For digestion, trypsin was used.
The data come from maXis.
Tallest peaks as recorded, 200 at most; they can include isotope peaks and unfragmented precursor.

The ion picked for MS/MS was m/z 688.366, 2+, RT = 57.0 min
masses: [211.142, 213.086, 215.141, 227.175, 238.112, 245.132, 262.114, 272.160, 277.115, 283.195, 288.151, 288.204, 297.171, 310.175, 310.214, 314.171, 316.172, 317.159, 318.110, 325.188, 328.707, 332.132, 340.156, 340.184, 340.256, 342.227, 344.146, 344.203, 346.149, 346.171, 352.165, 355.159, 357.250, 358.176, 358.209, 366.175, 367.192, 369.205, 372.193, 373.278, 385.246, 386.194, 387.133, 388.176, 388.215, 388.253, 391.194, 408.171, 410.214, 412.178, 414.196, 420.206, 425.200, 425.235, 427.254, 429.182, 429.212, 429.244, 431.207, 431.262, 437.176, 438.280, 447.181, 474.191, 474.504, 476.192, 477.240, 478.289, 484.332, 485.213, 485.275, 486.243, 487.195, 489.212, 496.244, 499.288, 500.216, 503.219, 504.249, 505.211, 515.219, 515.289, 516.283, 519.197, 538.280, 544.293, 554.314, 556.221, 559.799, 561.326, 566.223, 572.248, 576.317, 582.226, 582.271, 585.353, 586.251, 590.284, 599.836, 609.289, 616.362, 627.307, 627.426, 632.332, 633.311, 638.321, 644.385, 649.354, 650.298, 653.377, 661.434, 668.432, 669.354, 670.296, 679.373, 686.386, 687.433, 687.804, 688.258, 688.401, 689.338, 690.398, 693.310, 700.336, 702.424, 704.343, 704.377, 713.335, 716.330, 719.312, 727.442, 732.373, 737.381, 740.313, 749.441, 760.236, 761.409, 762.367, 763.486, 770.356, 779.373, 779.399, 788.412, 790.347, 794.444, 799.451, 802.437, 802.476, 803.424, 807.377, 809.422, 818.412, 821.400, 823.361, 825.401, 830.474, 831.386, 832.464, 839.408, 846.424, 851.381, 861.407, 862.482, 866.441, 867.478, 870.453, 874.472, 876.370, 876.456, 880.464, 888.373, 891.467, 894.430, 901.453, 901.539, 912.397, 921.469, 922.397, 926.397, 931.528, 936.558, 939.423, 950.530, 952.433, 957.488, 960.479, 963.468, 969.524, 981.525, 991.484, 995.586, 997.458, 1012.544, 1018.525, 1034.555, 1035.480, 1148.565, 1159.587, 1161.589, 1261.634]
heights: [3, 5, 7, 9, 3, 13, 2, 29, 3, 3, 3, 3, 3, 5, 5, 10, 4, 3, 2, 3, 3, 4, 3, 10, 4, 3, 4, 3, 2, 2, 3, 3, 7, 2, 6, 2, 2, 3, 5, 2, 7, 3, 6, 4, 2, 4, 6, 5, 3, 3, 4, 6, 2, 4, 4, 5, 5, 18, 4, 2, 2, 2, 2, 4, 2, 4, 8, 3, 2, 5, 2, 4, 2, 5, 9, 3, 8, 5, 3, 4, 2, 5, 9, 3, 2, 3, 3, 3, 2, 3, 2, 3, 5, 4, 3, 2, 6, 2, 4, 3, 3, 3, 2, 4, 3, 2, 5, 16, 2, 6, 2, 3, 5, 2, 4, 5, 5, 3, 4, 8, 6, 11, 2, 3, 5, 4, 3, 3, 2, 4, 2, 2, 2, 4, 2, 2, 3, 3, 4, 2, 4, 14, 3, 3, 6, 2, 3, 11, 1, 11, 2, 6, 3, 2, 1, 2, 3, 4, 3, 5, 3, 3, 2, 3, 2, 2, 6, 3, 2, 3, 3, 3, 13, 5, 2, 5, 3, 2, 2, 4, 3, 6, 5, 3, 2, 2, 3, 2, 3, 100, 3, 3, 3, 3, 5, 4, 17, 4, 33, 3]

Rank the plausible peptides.
TIGLPDFSQELR - 99%

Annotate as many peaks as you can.
- b2, 215.141
- b3, 272.160
- y2, 288.204
- a4, 357.250
- b4, 385.246
- y8^2, 496.244
- y5, 632.332
- y6-NH3, 762.367
- y6, 779.399
- y7, 894.430
- y8, 991.484
- y10, 1161.589

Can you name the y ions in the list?
y2, y5, y6, y7, y8 and y10.

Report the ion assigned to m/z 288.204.
That's y2 at m/z 288.204, in other words the last 2 residues (LR), charge 1+.

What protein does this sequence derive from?
Pyruvate decarboxylase 3 (PDC3, Q9M039), residues 142 to 153 (not unique: other genes encoding it, 9).

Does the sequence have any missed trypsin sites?
None.